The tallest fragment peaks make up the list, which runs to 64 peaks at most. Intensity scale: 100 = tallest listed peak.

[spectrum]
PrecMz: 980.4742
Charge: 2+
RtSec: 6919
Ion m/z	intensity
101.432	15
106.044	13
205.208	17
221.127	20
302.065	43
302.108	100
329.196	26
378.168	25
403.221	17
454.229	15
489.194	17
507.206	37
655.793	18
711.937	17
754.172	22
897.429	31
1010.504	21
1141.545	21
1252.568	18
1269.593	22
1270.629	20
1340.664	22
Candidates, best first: {"TFEEIAQMISGVTYNEK": 0.90}
Modifications: none
Elemental formula: C86H134N20O30S
Theoretical neutral mass: 1958.9295 Da
Precursor mass error: +2.2 ppm
Intensity explained: 42%
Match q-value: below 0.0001
From protein: Probable endonuclease 4 (nfo, A0A3Q8CM03)
Taxon: Liquorilactobacillus hordei
Residues the ladder does not order: T1-E3, S10-K17
Peak annotations: [(897.429, "y8"), (1010.504, "y9"), (1141.545, "y10"), (1269.593, "y11"), (1340.664, "y12"), (378.168, "b3"), (507.206, "b4"), (1252.568, "y11-17"), (489.194, "b4-18"), (221.127, "a2")]

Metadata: For digestion, trypsin was used. Data were collected with HCD fragmentation on Q Exactive HF.